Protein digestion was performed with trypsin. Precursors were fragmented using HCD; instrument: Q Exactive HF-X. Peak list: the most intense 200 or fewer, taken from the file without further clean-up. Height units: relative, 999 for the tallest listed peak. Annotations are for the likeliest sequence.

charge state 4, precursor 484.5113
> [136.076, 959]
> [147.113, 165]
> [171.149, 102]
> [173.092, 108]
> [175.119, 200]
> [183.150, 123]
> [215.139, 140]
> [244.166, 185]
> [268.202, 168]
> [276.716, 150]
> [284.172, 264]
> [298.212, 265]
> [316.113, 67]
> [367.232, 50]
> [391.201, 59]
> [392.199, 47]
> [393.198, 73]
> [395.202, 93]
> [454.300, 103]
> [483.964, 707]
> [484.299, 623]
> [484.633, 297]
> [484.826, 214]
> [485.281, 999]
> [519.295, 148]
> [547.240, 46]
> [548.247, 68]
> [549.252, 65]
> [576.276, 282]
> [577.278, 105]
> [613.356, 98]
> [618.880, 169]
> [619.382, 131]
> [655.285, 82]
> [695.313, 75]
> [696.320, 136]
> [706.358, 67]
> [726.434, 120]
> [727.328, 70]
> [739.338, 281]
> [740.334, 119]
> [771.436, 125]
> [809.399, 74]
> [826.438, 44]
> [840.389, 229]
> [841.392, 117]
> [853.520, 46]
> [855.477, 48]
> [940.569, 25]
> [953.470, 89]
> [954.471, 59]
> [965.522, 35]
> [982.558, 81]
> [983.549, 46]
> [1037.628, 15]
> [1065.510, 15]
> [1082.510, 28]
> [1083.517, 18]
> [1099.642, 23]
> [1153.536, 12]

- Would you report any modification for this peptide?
  None.

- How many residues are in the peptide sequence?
  Length: 16 residues.

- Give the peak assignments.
  m/z 147.11: y1 +K
m/z 284.17: y2 +H
m/z 576.28: y4 +YE
m/z 739.34: y5 +Y
m/z 840.39: y6 +T
m/z 953.47: y7 +L
m/z 1082.51: y8 +E
m/z 1153.54: y9 +A
m/z 853.52: b8
m/z 982.56: b9 +E
m/z 826.44: b14^2
m/z 395.20: y3-H2O
m/z 1065.51: y8-NH3
m/z 965.52: b9-NH3
m/z 215.14: internal LT
m/z 316.11: internal DAE
m/z 136.08: immonium Y
m/z 577.28: y4+i
m/z 841.39: y6+i
m/z 954.47: y7+i
m/z 1083.52: y8+i

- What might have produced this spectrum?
  KKPLLSDAELTYYEHK
Confidence: 0.99

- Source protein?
  PCF11 cleavage and polyadenylation factor subunit (Pcf11, A0A9S4HM55), residues 510 to 525.

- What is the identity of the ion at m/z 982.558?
  The m/z 982.558 peak is b9, meaning the first 9 residues (KKPLLSDAE), charge 1+.

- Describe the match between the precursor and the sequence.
  With a calculated m/z of 484.5110, the error comes to +0.6 ppm.

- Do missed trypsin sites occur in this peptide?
  Missed after K1; count 1.